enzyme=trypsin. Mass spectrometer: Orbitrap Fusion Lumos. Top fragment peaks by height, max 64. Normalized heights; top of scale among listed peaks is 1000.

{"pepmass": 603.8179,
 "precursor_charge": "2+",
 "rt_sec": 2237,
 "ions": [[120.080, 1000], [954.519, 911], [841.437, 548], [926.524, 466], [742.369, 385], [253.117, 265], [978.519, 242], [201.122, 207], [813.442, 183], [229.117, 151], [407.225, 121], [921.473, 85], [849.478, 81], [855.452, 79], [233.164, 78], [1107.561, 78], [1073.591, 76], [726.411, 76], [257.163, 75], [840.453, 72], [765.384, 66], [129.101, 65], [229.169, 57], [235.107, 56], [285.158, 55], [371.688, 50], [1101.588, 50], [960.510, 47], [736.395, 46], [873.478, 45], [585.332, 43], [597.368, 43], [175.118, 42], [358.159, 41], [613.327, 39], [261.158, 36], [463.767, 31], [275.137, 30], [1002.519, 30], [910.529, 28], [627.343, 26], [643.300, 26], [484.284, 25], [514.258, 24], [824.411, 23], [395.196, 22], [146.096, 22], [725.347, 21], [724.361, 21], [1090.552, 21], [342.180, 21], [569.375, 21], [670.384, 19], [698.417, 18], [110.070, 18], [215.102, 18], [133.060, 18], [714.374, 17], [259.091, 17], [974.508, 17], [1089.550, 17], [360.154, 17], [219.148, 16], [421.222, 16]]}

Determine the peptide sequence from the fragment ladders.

The precursor at m/z 603.8179 with charge 2+ has a neutral mass of 1205.621 Da.

Series: y; read from: C-terminus; start: water plus a proton (19.018):
y2 253.117: +234.099 = a gap consistent with A + Y, or F + S, or H + P
y 736.395: +483.278 = a gap, left open
y 849.478: +113.083 = L/I
y 978.519: +129.041 = E
y 1107.561: +129.042 = E
Remaining mass between the last y ion and MH+: 99.07 = V

b series read N-terminus first; origin at a proton (1.007):
b2 229.117: +228.110 = a gap consistent with D + L/I, or E + V, or M + P
b3 358.159: +129.042 = E
b5 627.343: +269.184 = a gap consistent with L/I + R
b6 742.369: +115.026 = D
b7 841.437: +99.068 = V
b8 954.519: +113.082 = L/I
b9 1101.588: +147.069 = F
Going from the last b ion to the whole peptide (MH+ minus water): 87.03 = S

Across the two ladders, b 627.343 to the complement of y 736.395: 156.10 = R

Answer: the peptide is VEEIRDVLFS, with calculated mass 1205.629 Da. Note that the steps do not separate L from I.

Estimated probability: 99%
Annotation: 253.117 y2; 736.395 y6; 849.478 y7; 978.519 y8; 1107.561 y9; 229.117 b2; 358.159 b3; 627.343 b5; 742.369 b6; 371.688 b6++; 841.437 b7; 421.222 b7++; 954.519 b8; 1101.588 b9; 235.107 y2-H2O; 960.510 y8-H2O; 1089.550 y9-H2O; 724.361 b6-H2O; 725.347 b6-NH3; 824.411 b7-NH3; 201.122 a2; 714.374 a6; 813.442 a7; 926.524 a8; 1073.591 a9; 215.102 int(DV); 233.164 int(LF-CO); 259.091 int(EE); 261.158 int(LF); 484.284 int(IRDV); 514.258 int(EIRD); 120.080 imm(F); 1090.552 y9-H2O 13C